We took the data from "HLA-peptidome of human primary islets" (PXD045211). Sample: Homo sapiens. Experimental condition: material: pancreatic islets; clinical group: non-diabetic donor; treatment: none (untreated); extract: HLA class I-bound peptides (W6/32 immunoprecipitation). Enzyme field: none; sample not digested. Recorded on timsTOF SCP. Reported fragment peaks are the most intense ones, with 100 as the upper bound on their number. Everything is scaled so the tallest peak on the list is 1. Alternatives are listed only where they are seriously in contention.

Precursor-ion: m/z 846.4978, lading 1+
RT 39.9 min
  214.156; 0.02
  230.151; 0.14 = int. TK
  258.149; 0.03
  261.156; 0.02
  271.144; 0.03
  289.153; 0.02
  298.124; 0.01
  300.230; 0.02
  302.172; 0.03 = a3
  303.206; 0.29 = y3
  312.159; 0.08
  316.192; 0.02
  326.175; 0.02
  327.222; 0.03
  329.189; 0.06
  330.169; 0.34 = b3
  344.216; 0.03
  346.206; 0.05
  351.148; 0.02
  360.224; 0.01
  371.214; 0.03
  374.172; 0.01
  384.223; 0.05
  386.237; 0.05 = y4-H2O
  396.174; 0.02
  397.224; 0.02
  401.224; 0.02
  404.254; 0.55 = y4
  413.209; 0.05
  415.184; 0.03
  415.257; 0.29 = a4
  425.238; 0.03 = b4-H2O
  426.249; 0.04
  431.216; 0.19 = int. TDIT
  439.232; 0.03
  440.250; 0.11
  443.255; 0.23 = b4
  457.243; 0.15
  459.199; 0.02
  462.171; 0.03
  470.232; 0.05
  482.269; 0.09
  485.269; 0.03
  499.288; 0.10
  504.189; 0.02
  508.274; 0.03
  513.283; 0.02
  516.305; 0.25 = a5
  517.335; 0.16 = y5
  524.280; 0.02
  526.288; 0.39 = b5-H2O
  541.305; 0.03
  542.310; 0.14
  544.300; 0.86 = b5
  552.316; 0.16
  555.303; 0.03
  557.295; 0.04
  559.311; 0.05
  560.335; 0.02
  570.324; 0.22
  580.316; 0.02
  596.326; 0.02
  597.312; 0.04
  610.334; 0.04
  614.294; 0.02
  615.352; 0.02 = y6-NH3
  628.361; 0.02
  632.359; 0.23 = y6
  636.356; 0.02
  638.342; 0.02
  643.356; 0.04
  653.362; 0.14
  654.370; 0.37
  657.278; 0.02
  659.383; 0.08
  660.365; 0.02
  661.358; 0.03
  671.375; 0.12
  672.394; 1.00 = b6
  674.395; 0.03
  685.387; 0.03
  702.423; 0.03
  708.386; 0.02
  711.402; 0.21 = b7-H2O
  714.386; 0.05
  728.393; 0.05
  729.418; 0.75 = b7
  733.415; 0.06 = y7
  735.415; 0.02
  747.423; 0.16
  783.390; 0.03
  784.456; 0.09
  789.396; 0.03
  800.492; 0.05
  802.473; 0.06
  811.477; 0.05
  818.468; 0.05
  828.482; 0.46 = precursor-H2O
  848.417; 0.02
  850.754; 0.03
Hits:
1) LTDITKGV, 0.99
Mods: none
Calculated mass: 845.4858 Da
Mass error: +5.5 ppm
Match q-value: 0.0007
Protein's organism: Homo sapiens
Observed mass: 845.491 Da